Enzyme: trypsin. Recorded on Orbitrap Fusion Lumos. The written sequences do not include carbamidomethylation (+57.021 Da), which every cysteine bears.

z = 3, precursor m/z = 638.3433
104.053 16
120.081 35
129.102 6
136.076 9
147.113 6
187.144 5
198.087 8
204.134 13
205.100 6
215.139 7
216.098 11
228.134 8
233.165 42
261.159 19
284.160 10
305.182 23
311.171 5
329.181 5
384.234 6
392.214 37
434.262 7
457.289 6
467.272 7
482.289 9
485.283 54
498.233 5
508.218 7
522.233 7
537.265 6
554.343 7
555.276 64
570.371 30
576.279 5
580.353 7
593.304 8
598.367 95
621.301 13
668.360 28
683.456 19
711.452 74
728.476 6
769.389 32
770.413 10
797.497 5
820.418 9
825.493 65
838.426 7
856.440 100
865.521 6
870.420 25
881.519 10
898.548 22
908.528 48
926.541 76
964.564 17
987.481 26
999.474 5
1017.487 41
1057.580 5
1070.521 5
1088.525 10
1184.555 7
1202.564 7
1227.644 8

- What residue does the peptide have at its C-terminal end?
  Lysine [K].

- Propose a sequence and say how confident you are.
  RLNTILNTMSTIYSTGK
Estimated confidence: 99%

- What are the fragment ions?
  y1 +K 147.113, y2 +G 204.134, y3 +T 305.182, y4 +S 392.214, y5 +Y 555.276, y6 +I 668.360, y8 +ST 856.440, y9 +M 987.481, y10 +T 1088.525, y11 +N 1202.564, b3 +RLN 384.234, b4 +T 485.283, b5 +I 598.367, b6 +L 711.452, b7 +N 825.493, b8 +T 926.541, b9 +M 1057.580, y1-H2O 129.102, y5-H2O 537.265, y8-H2O 838.426, y10-H2O 1070.521, y11-H2O 1184.555, b4-H2O 467.272, b5-H2O 580.353, b8-H2O 908.528, b11-H2O 1227.644, a4 457.289, a5 570.371, a6 683.456, a7 797.497, a8 898.548, TI-CO internal 187.144, NT-H2O internal 198.087, TI internal 215.139, NT internal 216.098, LN internal 228.134, LNT-H2O internal 311.171, LNT internal 329.181, imm M 104.053, imm Y 136.076

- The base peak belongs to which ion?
  Identity of m/z 856.440: y8 - the last 8 residues (STIYSTGK), charge 1+.

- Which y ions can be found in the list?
  y1, y2, y3, y4, y5, y6, y8, y9, y10 and y11.